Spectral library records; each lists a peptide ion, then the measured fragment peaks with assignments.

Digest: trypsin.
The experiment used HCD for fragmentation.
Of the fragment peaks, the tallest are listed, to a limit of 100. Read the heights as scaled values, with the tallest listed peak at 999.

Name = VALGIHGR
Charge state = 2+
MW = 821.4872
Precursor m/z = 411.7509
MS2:
• 72.080 : 320 "imm V"
• 80.946 : 37
• 86.095 : 675 "imm L/I"
• 110.070 : 82 "imm H"
• 120.079 : 112
• 129.101 : 144
• 136.074 : 150
• 143.117 : 400 "a2"
• 147.111 : 96
• 157.132 : 95
• 158.091 : 52 "y1-NH3"
• 171.112 : 441 "b2"
• 175.118 : 194 "y1"
• 178.248 : 117
• 180.100 : 128
• 183.112 : 45
• 185.099 : 72
• 201.122 : 57
• 219.113 : 77
• 232.138 : 148 "y2"
• 233.642 : 96
• 241.642 : 112 "y4++"
• 242.149 : 82 "int(ALG)"
• 270.155 : 255 "y5++"
• 276.164 : 55
• 283.114 : 66
• 301.106 : 43
• 303.211 : 59
• 326.697 : 374 "y6++"
• 352.177 : 65 "y3-NH3"
• 362.216 : 186 "y7++"
• 369.199 : 367 "y3"
• 466.275 : 86
• 482.282 : 140 "y4"
• 539.304 : 999 "y5"
• 581.303 : 51
• 652.387 : 587 "y6"
• 676.335 : 49
• 710.345 : 80
• 723.421 : 317 "y7"
• 724.435 : 105
• 811.393 : 83
Estimated probability: 99%

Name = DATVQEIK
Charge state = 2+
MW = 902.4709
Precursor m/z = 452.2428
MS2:
• 84.043 : 40 "imm E-H2O"
• 84.080 : 74 "imm K-NH3"
• 86.095 : 356 "imm L/I"
• 88.039 : 102 "a1"
• 88.049 : 40
• 110.070 : 105
• 112.018 : 39
• 129.101 : 268 "y1-H2O"
• 130.084 : 134 "y1-NH3"
• 136.075 : 83
• 141.064 : 108
• 147.111 : 328 "y1"
• 150.869 : 38
• 155.118 : 77
• 159.075 : 999 "a2"
• 169.133 : 40
• 173.127 : 257 "int(TV-CO)"
• 175.118 : 377
• 181.060 : 43
• 183.112 : 120 "int(TV-H2O)"
• 185.163 : 463
• 187.070 : 490 "b2"
• 187.108 : 67
• 187.144 : 77
• 201.122 : 136 "int(TV)"
• 213.158 : 121
• 224.104 : 55
• 228.133 : 65 "int(VQ)"
• 240.099 : 47
• 242.112 : 63
• 249.159 : 85
• 254.153 : 58
• 258.109 : 139
• 260.135 : 49
• 260.195 : 291 "y2"
• 262.159 : 42
• 270.107 : 191 "b3-H2O"
• 277.144 : 54
• 288.119 : 111 "b3"
• 305.179 : 141
• 308.683 : 74 "y5++"
• 321.161 : 41
• 329.179 : 85 "int(TVQ)"
• 341.180 : 125
• 357.178 : 142
• 369.175 : 72 "b4-H2O"
• 370.201 : 50
• 371.217 : 126
• 387.185 : 45 "b4"
• 389.233 : 111 "y3"
• 434.233 : 91
• 435.247 : 48
• 441.197 : 60
• 443.238 : 122 "parent-H2O++"
• 458.224 : 157 "int(TVQE)"
• 472.273 : 54
• 499.287 : 224 "y4-H2O"
• 500.272 : 328 "y4-NH3"
• 501.259 : 64
• 517.297 : 511 "y4"
• 521.253 : 176
• 616.366 : 505 "y5"
• 620.323 : 78
• 662.334 : 55
• 691.360 : 593
• 717.411 : 752 "y6"
• 804.437 : 76
Estimated probability: 99%